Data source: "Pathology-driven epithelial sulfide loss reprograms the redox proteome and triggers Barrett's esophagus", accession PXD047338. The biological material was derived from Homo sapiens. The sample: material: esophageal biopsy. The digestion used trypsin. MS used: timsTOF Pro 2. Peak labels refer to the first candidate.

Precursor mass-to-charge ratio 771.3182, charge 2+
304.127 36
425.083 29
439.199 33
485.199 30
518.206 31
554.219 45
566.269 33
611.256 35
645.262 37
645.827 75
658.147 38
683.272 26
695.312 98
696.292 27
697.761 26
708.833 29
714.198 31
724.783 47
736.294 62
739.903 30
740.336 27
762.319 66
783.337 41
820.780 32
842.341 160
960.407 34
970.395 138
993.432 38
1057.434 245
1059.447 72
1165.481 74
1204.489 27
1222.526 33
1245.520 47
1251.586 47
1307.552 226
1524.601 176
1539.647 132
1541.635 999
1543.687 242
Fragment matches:
mz,ion
566.269,y4
695.312,y5 +E
842.341,y6 +M[+15.9949]
970.395,y7 +Q
1057.434,y8 +S
1307.552,y10 +SY
485.199,b4
993.432,y8-CH4SO
645.262,y10-H2O++
304.127,b3-H2O
554.219,b5-H2O
683.272,b6-NH3
762.319,prec-H2O++
1541.635,prec
Peptide call: FSSYSQM[+15.9949]ENW[+3.9949]SR
ID confidence: 85%
Other contenders: -
Modifications: oxidation on M7 and oxidation to kynurenine on W10
Molecular formula: C65H92N18O24S
Theoretical neutral mass: 1540.6253 Da
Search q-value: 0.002
Species: Homo sapiens
Order not fixed by the main ion series: F1-S2, S3-Y4, N9-R12